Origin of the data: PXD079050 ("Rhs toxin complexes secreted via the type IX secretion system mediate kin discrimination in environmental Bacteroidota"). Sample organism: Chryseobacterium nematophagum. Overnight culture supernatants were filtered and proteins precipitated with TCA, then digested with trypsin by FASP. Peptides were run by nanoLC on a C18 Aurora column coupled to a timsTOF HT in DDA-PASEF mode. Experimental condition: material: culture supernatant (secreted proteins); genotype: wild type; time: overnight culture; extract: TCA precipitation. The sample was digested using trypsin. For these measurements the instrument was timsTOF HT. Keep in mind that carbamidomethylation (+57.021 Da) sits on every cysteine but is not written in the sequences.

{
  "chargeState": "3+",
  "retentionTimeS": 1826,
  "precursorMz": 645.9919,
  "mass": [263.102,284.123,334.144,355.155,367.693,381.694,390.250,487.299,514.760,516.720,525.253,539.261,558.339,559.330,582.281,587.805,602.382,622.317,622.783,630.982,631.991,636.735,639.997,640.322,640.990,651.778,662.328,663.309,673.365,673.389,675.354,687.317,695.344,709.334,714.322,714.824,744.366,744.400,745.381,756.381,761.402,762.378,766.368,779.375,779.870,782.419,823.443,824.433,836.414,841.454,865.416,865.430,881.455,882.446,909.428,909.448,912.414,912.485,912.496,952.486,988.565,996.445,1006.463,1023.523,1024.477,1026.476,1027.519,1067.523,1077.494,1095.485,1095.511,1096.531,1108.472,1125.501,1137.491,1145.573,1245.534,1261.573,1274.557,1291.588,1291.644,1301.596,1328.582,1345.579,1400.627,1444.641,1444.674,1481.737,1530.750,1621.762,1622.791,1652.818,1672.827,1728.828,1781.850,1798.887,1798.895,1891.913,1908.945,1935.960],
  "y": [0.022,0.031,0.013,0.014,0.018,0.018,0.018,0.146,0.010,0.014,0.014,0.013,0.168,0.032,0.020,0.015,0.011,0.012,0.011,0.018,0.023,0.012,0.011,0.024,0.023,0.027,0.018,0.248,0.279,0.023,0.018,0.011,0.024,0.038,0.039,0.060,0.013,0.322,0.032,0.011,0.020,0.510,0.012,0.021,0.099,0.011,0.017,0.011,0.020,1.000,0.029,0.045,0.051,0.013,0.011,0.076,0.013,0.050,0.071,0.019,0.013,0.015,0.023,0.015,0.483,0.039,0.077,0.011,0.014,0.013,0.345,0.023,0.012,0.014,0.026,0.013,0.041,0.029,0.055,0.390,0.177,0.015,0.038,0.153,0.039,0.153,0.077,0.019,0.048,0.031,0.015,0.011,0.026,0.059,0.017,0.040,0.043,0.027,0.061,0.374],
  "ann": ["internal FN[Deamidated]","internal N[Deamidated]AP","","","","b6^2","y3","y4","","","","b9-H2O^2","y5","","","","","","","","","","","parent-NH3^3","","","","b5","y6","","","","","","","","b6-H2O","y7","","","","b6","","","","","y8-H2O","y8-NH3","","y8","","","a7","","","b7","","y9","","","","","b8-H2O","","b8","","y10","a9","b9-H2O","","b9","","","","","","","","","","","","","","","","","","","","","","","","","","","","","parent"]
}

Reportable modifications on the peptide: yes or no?
Yes, this peptide carries deamidation on N5 and deamidation on N8.

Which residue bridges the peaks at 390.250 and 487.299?
A residue mass of 97.053, that of proline (P), matches the observed gap of 97.049.

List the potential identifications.
#1 VRYEN[Deamidated]VFN[Deamidated]APADAPSKR [fairly high]